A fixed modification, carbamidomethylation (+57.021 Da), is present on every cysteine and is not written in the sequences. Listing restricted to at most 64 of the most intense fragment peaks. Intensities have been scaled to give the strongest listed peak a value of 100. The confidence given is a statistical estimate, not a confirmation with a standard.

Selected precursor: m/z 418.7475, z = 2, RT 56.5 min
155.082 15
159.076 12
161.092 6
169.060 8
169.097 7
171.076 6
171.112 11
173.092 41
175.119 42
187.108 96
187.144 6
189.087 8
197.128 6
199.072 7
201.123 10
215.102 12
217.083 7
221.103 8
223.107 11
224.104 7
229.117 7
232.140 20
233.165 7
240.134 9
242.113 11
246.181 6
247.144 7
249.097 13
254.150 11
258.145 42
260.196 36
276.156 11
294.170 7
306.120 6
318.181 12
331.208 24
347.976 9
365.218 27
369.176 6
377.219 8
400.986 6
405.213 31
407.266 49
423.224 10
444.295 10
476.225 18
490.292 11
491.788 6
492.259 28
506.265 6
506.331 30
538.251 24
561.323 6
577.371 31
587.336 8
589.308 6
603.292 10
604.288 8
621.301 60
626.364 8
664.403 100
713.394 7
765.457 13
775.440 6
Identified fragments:
* 260.196 = y2
* 407.266 = y3
* 506.331 = y4
* 577.371 = y5
* 664.403 = y6
* 765.457 = y7
* 173.092 = b2
* 155.082 = b2-H2O
* 242.113 = b3-H2O
* 240.134 = internal SAV-H2O
* 258.145 = internal SAV
* 318.181 = internal AVF
* 405.213 = internal SAVF
Best candidate: ATSAVFLK [very strong]
Modifications: none; Chemical formula: C39H65N9O11; Cleavages seen: 6 of 7; Protein: Uncharacterized protein (aq_966, O67096); Organism: Aquifex aeolicus; Neutral mass: 835.480 Da; Residues whose order the peaks leave open: L7-K8

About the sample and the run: This one is from Aquifex aeolicus. Recorded for this sample: strain: VF5; material: cells; medium: SME mineral medium with thiosulfate under H2/CO2; time: late exponential phase; extract: total protein extract (5% SDS), S-Trap digestion. Proteolytic enzyme: trypsin. Which instrument and fragmentation? Q Exactive and HCD.